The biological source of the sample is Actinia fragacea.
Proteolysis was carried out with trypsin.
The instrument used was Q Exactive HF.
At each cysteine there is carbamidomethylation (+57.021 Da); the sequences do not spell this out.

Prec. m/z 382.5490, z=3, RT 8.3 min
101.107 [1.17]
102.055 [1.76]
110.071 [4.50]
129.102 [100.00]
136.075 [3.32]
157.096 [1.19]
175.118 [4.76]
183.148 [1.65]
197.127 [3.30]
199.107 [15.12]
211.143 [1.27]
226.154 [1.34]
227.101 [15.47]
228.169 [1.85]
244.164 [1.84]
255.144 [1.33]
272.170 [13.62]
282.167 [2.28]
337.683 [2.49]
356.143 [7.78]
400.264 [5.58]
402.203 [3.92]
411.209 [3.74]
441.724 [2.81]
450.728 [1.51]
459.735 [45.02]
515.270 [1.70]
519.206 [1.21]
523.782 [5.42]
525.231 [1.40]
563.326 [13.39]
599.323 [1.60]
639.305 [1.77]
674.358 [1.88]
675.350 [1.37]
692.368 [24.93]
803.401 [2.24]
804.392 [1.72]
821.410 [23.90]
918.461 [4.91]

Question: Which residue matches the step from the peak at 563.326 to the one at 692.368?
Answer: Observed 129.042, residue mass 129.043, matched to glutamate (E).

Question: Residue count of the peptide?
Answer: It contains 9 residues.

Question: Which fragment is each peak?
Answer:
y1 175.118
y2 272.170
y3 400.264
y4 563.326
y4++ 282.167
y5 692.368
y6 821.410
y6++ 411.209
y7 918.461
y7++ 459.735
y8++ 523.782
b2 228.169
y2-NH3 255.144
y5-H2O 674.358
y5-H2O++ 337.683
y6-H2O 803.401
y6-H2O++ 402.203
y7-H2O++ 450.728
y8-NH3++ 515.270
b2-NH3 211.143
int PE-CO 199.107
int KP 226.154
int PE 227.101
int PEE 356.143
int PEEY 519.206
imm(K) 101.107
imm(E) 102.055
imm(Y) 136.075

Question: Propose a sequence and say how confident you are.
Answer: VKPEEYKPR, probability 99%

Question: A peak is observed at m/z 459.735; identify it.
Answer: You are looking at y7++ at m/z 459.735, which corresponds to the last 7 residues (PEEYKPR), charge 2+.

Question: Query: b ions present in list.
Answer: b2.